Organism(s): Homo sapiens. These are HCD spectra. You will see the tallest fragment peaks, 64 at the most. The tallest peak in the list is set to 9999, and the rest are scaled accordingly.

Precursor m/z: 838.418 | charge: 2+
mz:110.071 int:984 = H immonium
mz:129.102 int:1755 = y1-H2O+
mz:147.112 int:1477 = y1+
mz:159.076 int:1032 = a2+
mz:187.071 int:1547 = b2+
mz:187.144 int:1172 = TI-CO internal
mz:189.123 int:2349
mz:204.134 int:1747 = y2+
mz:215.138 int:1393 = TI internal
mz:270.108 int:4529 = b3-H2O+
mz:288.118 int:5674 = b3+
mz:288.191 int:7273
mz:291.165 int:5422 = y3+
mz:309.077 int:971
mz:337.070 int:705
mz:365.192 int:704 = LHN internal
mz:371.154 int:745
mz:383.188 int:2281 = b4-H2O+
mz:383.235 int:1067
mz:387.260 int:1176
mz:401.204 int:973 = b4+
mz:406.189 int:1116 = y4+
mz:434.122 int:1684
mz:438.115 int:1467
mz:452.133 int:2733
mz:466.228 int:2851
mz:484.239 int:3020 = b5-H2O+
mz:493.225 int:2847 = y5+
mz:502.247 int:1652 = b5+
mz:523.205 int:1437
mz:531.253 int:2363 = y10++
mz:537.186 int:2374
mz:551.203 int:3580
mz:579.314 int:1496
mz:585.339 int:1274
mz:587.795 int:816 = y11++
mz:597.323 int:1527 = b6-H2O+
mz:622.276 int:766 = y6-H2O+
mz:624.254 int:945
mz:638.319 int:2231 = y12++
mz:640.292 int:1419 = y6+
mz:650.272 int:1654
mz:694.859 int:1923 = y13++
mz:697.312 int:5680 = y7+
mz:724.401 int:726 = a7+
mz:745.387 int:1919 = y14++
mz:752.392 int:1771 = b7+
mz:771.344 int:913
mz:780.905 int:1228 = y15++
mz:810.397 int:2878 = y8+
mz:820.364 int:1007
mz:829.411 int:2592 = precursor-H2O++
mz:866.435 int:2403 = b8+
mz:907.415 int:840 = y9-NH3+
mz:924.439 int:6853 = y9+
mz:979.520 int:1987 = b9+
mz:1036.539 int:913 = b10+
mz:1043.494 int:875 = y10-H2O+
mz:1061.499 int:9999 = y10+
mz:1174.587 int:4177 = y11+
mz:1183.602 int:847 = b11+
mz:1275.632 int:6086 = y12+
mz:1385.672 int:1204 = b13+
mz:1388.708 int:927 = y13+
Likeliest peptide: DATITLHNIGFSDSGK [firm]
PTMs: none | Monoisotopic mass: 1674.8213 Da | Share of listed intensity explained: 73% | Cleavages seen: 15 of 15 | Protein's organism: Homo sapiens | Measured neutral mass: 1674.821 Da | Order not shown by the fragments: none